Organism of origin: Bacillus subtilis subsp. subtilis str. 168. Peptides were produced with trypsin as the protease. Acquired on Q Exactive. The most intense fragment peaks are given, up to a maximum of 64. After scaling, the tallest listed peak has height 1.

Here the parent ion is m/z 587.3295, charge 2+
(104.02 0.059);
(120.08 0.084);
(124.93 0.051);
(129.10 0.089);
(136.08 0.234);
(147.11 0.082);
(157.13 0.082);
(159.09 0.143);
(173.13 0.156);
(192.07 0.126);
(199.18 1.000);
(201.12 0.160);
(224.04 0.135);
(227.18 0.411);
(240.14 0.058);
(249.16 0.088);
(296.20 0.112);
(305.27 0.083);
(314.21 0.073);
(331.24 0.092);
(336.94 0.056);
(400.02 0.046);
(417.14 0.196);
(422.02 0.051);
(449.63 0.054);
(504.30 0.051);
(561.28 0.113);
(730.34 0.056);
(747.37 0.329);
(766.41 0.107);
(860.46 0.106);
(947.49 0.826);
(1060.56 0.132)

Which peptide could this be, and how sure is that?
1. ILSIWDDIAK (0.99)

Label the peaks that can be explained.
147.11 y1, 331.24 y3, 561.28 y5, 747.37 y6, 860.46 y7, 947.49 y8, 1060.56 y9, 227.18 b2, 314.21 b3, 129.10 y1-H2O, 201.12 y2-NH3, 730.34 y6-NH3, 296.20 b3-H2O, 199.18 a2, 417.14 internal WDD, 159.09 Imm-W

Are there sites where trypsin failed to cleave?
None were missed.